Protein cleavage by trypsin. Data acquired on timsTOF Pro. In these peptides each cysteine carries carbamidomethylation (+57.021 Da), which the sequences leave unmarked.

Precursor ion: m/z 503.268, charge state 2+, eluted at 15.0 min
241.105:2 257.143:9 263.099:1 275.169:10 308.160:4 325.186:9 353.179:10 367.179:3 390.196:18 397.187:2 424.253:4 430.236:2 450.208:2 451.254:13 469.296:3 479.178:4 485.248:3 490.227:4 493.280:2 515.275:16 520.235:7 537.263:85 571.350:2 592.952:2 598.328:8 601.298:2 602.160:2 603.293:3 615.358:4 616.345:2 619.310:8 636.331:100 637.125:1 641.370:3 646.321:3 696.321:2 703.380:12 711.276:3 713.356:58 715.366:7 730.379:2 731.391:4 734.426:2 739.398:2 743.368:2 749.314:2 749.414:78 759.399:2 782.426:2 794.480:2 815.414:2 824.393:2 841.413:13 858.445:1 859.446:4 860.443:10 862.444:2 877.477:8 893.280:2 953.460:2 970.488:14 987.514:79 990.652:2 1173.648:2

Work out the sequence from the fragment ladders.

Given a precursor m/z of 503.268 and a charge of 2+, the neutral mass equals 1004.521 Da.

y ladder, read from the C-terminal end, beginning with water plus a proton (19.018):
y2 275.169: +256.151 = a gap that could be K + Q
y3 390.196: +115.027 = D
y4 537.263: +147.067 = F
y5 636.331: +99.068 = V
y6 749.414: +113.083 = L/I
y7 877.477: +128.063 = Q
From the final y ion to the whole peptide (MH+): 128.05 = Q

The steps fix QQLVFD[gap 256.151], where a mass stands for residues that they leave open. L stands for leucine or isoleucine, which have the same mass.

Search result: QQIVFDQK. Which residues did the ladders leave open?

- QK: calculated 256.154, observed 256.151
The whole peptide comes to 1004.529 Da, against 1004.521 measured.

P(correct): 99%
Explained peaks: y5 = 636.331 | y4 = 537.263 | y6 = 749.414 | b6-18 = 713.356 | y3 = 390.196 | b7-18 = 841.413 | y2 = 275.169 | b3-17 = 353.179 | y7-17 = 860.443 | b5-18 = 598.328 | y7 = 877.477 | y5-17 = 619.310 | y4-17 = 520.235 | VFDQ internal = 490.227 | b5 = 616.345 | y7-18^2 = 430.236 | FD internal = 263.099